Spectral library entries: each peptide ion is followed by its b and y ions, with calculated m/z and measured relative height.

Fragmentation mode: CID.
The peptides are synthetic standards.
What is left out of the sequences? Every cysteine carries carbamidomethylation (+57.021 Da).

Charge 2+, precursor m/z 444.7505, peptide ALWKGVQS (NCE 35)
392.229 100% = b7++
704.373 98% = y6
185.128 38% = b2
783.451 32% = b7
655.393 22% = b6
352.690 15% = y6++
518.293 12% = y5
371.208 9% = b3
234.108 8% = y2
390.198 8% = y4
499.303 8% = b4
409.232 7% = y7++

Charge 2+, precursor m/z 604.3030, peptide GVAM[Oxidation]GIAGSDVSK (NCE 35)
663.331 100% = y7
526.258 62% = y11++
833.436 51% = y9
592.294 47% = y6
545.275 39% = b6
490.740 24% = y10++
616.312 20% = b7
535.272 13% = y5
776.415 12% = y8
448.240 11% = y4
974.461 11% = b11
375.170 10% = b4
980.472 9% = y10
1051.509 9% = y11
234.145 7% = y2
1061.493 7% = b12
673.334 6% = b8
432.191 5% = b5
760.366 5% = b9
228.134 4% = b3
333.213 4% = y3
575.792 4% = y12++
875.393 4% = b10

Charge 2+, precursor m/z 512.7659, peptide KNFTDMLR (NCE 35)
896.429 100% = y7
782.387 42% = y6
419.243 31% = y3
635.318 22% = y5
491.261 17% = b4
606.288 15% = b5
303.648 8% = b5++
534.270 8% = y4
850.413 7% = b7
175.119 6% = y1
243.145 4% = b2
448.718 4% = y7++
288.203 3% = y2
390.214 3% = b3
425.710 3% = b7++
391.697 1% = y6++
737.329 1% = b6

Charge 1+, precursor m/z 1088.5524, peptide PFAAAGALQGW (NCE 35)
827.441 100% = b9
884.462 68% = b10
699.382 61% = b8
586.298 52% = b7
702.357 17% = y7
773.394 15% = y8
515.261 11% = b6
844.431 10% = y9
631.320 8% = y6
387.203 7% = b4
458.240 7% = b5
316.166 4% = b3
390.177 4% = y3
991.500 3% = y10
503.261 2% = y4
574.298 2% = y5

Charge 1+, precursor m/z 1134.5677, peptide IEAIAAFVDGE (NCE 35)
815.466 100% = b8
716.398 68% = b7
930.493 68% = b9
987.515 68% = b10
708.320 25% = y7
569.329 22% = b6
637.283 17% = y6
566.246 15% = y5
892.441 15% = y9
821.404 13% = y8
1021.484 5% = y10
498.292 4% = b5
419.177 3% = y4
427.255 3% = b4

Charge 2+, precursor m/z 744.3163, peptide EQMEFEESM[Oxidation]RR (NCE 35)
679.795 100% = y10++
694.330 56% = y5
565.287 33% = y4
485.724 22% = y7++
518.192 22% = b4
657.260 22% = b10++
794.303 11% = b6
970.441 11% = y7
1313.514 11% = b10

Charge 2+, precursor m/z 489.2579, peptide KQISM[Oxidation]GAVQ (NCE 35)
831.439 100% = b8
732.371 31% = b7
608.271 24% = y6
457.277 23% = b4
147.076 18% = y1
246.145 18% = y2
370.245 18% = b3
416.223 13% = b8++
374.203 8% = y4
604.312 8% = b5
521.239 5% = y5
721.355 5% = y7
257.161 4% = b2
366.689 3% = b7++
661.334 3% = b6
229.142 2% = b4++
849.413 2% = y8

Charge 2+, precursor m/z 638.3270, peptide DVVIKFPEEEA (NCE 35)
531.279 100% = y9++
962.483 97% = y8
849.399 96% = y7
721.304 87% = y6
593.803 76% = b10++
427.255 73% = b4
314.171 62% = b3
1061.551 48% = y9
574.235 39% = y5
702.419 38% = b6
215.103 31% = b2
555.350 27% = b5
1057.556 26% = b9
928.514 12% = b8
464.761 7% = b8++
580.814 7% = y10++
529.282 6% = b9++
481.745 5% = y8++
219.098 4% = y2
799.471 4% = b7
477.183 3% = y4
348.140 2% = y3

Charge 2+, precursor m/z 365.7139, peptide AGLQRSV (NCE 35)
301.685 100% = y5++
489.278 97% = y4
242.150 28% = b3
602.362 17% = y5
659.383 17% = y6
613.342 14% = b6
330.195 13% = y6++
526.310 12% = b5
361.219 10% = y3
307.174 9% = b6++
205.118 8% = y2
129.066 5% = b2
118.086 4% = y1
370.208 4% = b4
245.143 2% = y4++
263.658 1% = b5++